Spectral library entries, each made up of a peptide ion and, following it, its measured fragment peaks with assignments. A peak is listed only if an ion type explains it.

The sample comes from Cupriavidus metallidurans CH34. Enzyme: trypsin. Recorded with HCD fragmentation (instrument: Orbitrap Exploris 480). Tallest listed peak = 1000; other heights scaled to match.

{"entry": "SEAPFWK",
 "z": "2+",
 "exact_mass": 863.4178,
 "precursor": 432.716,
 "Mz": [102.055, 120.081, 129.102, 130.086, 141.102, 147.113, 159.091, 169.097, 189.087, 217.081, 217.134, 245.129, 288.121, 289.160, 306.159, 316.164, 333.192, 334.152, 480.260, 502.244, 577.313, 648.346],
 "rel_int": [116, 414, 344, 92, 128, 225, 206, 76, 1000, 778, 81, 175, 35, 192, 37, 203, 530, 49, 128, 43, 343, 236],
 "assignment": ["imm(E)", "imm(F)", "y1-H2O+", "y1-NH3+", "int(AP-CO)", "y1+", "imm(W)", "int(AP)", "a2+", "b2+", "int(PF-CO)", "int(PF)", "b3+", "y4++", "int(FW-CO)", "y2-NH3+", "y2+", "int(FW)", "y3+", "int(APFW)", "y4+", "y5+"]}
Match confidence: 0.98

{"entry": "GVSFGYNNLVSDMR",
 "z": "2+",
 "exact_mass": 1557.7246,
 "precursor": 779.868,
 "Mz": [157.096, 175.119, 193.098, 207.113, 213.160, 221.092, 226.119, 229.094, 235.108, 244.129, 278.112, 292.130, 306.159, 421.189, 508.219, 607.289, 720.370, 834.414, 931.425, 948.452, 1111.518, 1120.548, 1151.520, 1168.535, 1315.607, 1402.643],
 "rel_int": [306, 397, 171, 409, 105, 144, 195, 96, 117, 266, 63, 139, 1000, 48, 394, 367, 177, 294, 80, 568, 369, 64, 107, 902, 173, 195],
 "assignment": ["b2+", "y1+", "int(GY-CO)", "int(SF-CO)", "int(LV)", "int(GY)", "b3-H2O+", "int(NN)", "int(SF)", "b3+", "int(YN)", "int(SFG)", "y2+", "y3+", "y4+", "y5+", "y6+", "y7+", "y8-NH3+", "y8+", "y9+", "b11-H2O+", "y10-NH3+", "y10+", "y11+", "y12+"]}
Match confidence: 0.99

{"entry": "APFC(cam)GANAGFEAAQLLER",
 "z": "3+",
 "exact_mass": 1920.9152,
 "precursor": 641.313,
 "Mz": [169.097, 173.092, 175.119, 177.101, 183.076, 200.102, 201.086, 205.098, 217.133, 242.147, 245.128, 249.123, 271.139, 277.119, 304.161, 314.143, 320.692, 417.245, 530.331, 533.216, 604.254, 651.326, 658.387, 701.273, 718.296, 729.424, 783.431, 789.338, 800.463, 818.364, 829.329, 846.351, 911.494, 929.503, 976.388, 993.426, 1076.566, 1122.463, 1133.586],
 "rel_int": [100, 76, 710, 188, 81, 143, 74, 168, 209, 63, 138, 90, 100, 261, 313, 75, 159, 422, 541, 147, 126, 218, 540, 143, 514, 818, 71, 116, 1000, 80, 374, 589, 128, 519, 113, 198, 78, 101, 99],
 "assignment": ["b2+", "int(EA-CO)", "y1+", "int(GF-CO)", "int(EA-H2O)", "int(AQ)", "int(EA)", "int(GF)", "int(PF-CO)", "int(QL)", "int(PF)", "int(FE-CO)", "int(AAQ)", "int(FE)", "y2+", "int(GANA)", "y5-H2O++", "y3+", "y4+", "b5+", "b6+", "y12-NH3++", "y5+", "b7-NH3+", "b7+", "y6+", "y7-NH3+", "b8+", "y7+", "a9+", "b9-NH3+", "b9+", "y8-H2O+", "y8+", "b10-NH3+", "b10+", "y9+", "b11+", "y10+"]}
Match confidence: 0.95

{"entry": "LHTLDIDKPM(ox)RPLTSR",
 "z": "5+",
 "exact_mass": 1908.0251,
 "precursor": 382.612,
 "Mz": [175.119, 223.155, 251.150, 324.203, 325.180, 334.188, 352.198, 367.878, 368.211, 406.218, 438.741, 443.914, 447.264, 455.266, 478.267, 478.755, 482.254, 482.589, 487.264, 519.316, 551.313, 573.333, 576.829, 580.312, 608.825],
 "rel_int": [104, 54, 505, 58, 47, 83, 307, 114, 144, 196, 36, 74, 87, 1000, 50, 38, 74, 110, 583, 203, 131, 101, 323, 81, 211],
 "assignment": ["y1+", "a2+", "b2+", "a3+", "y8+++", "b3-H2O+", "b3+", "y9+++", "y9+++ isotope", "y10+++", "y7++", "y11+++", "b4-H2O+", "y8-CH4SO++", "y8-H2O++", "y8-NH3++", "y12+++", "y12+++ isotope", "y8++", "y9-CH4SO++", "y9++", "y5+", "y10-CH4SO++", "b5+", "y10++"]}
Match confidence: 0.99

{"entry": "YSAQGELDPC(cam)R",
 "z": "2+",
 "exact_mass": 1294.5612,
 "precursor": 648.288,
 "Mz": [136.075, 158.093, 159.077, 175.118, 200.103, 223.108, 233.092, 251.102, 304.129, 415.177, 432.202, 478.716, 547.229, 660.319, 789.348, 846.377, 957.411, 974.437, 1045.475, 1132.505],
 "rel_int": [480, 28, 54, 133, 100, 157, 240, 169, 108, 106, 1000, 29, 111, 132, 51, 512, 68, 109, 112, 81],
 "assignment": ["imm(Y)", "y1-NH3+", "int(SA)", "y1+", "int(AQ)", "a2+", "b2-H2O+", "b2+", "b3-H2O+", "y3-NH3+", "y3+", "y8-H2O++", "y4+", "y5+", "y6+", "y7+", "y8-NH3+", "y8+", "y9+", "y10+"]}
Match confidence: 0.99

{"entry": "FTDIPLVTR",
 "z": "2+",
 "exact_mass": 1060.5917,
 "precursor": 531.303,
 "Mz": [112.087, 120.081, 158.093, 175.119, 183.113, 183.149, 199.070, 201.124, 211.144, 217.082, 221.128, 231.113, 249.124, 258.154, 259.140, 276.167, 293.189, 310.212, 326.169, 346.139, 358.209, 364.150, 375.235, 411.262, 488.321, 567.362, 568.345, 585.372, 698.455, 796.459, 813.483, 914.536],
 "rel_int": [13, 919, 17, 111, 16, 50, 20, 107, 108, 43, 280, 146, 128, 13, 30, 41, 60, 63, 15, 261, 20, 286, 37, 12, 41, 13, 89, 1000, 239, 12, 346, 118],
 "assignment": ["imm(R-NH3)", "imm(F)", "y1-NH3+", "y1+", "int(VT-H2O)", "int(IP-CO)", "int(TD-H2O)", "int(VT)", "int(IP)", "int(TD)", "a2+", "b2-H2O+", "b2+", "y2-H2O+", "y2-NH3+", "y2+", "y5++", "int(PLV)", "int(DIP)", "b3-H2O+", "y3-NH3+", "b3+", "y3+", "int(PLVT)", "y4+", "y5-H2O+", "y5-NH3+", "y5+", "y6+", "y7-NH3+", "y7+", "y8+"]}
Match confidence: 0.99